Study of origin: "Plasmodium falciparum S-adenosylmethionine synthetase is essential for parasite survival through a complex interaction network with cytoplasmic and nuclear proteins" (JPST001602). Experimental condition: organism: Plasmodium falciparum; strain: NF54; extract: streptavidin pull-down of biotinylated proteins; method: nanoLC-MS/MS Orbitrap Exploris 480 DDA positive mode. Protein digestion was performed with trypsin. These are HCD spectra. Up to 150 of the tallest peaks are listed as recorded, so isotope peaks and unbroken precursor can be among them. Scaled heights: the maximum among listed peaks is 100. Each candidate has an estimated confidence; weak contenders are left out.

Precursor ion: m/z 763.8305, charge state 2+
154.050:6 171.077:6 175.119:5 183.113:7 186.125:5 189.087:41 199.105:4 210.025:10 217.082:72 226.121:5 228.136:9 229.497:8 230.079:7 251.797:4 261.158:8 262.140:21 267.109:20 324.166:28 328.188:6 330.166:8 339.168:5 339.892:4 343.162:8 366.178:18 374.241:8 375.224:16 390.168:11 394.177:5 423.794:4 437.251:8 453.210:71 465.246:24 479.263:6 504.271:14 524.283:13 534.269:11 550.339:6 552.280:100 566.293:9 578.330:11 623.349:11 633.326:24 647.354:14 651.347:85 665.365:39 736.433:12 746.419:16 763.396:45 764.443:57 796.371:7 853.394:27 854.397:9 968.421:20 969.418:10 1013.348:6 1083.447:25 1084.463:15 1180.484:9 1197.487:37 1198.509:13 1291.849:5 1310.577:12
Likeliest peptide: SELNDDGYEEIDK - 0.99
Elemental formula: C63H95N15O29
Calculated monoisotopic mass: 1525.6420 Da
Share of listed intensity explained: 29%
Cleavages seen: 9 of 12
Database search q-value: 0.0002
Observed mass: 1525.646 Da
Residues the ladder does not order: S1-E2, Y8-E9, D12-K13
Assigned peaks: 217.082 b2 | 189.087 a2 | 1197.487 y10 | 853.394 y7 | 1083.447 y9 | 262.140 y2 | 968.421 y8 | 375.224 y3 | 504.271 y4 | 1310.577 y11 | 969.418 y8 isotope | 854.397 y7 isotope | 330.166 b3 | 343.162 int LND | 796.371 y6